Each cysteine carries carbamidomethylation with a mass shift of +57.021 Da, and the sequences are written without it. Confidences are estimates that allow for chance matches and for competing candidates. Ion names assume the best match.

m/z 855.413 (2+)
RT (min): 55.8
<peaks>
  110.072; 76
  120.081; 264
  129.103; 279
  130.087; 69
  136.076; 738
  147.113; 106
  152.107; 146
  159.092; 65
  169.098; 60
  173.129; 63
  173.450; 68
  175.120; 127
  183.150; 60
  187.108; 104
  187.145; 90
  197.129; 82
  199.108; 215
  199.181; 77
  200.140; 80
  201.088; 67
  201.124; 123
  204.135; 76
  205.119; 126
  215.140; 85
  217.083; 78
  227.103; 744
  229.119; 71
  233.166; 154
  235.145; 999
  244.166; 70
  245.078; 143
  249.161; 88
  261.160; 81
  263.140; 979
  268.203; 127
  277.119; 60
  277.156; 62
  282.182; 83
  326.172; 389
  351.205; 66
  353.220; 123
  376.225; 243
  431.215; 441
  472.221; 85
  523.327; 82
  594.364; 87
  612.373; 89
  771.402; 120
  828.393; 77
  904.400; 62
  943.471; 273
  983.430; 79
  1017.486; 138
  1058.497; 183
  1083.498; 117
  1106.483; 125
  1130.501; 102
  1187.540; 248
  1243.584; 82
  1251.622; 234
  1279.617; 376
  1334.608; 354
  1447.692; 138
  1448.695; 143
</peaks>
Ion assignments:
y2	205.119
y4	431.215
y8	943.471
y9	1058.497
y10	1187.540
y11	1334.608
y12	1447.692
b2	263.140
b3	376.225
b8	1083.498
b10	1279.617
y2-H2O	187.108
a2	235.145
a10	1251.622
internal PV	197.129
internal PE-CO	199.108
internal EV-CO	201.124
internal ED-CO	217.083
internal PE	227.103
internal EV	229.119
internal LF-CO	233.166
internal ED	245.078
internal YL-CO	249.161
internal LF	261.160
internal FE	277.119
internal YL	277.156
internal VPE	326.172
Imm-F	120.081
Imm-Y	136.076
y12 iso1	1448.695
Ranking:
1) VYLFEDCRPVPEVS - 99%
Explained intensity: 72%; Backbone bonds with an ion: 8 of 13; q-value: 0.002; Order not shown by the fragments: V1-Y2, C7-R8, P9-V10, P11-E12, V13-S14

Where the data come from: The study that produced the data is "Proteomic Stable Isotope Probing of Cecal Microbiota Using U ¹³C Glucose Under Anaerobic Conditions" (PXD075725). Sample conditions: organism: mouse cecal microbiota; treatment: 100% U-13C glucose labelling; medium: deoxygenated M9 medium with 0.3 g/L sodium thioglycolate; setting: anaerobic incubation. Peptides were produced with trypsin as the protease. Instrument = Orbitrap Fusion Lumos; fragmentation = HCD.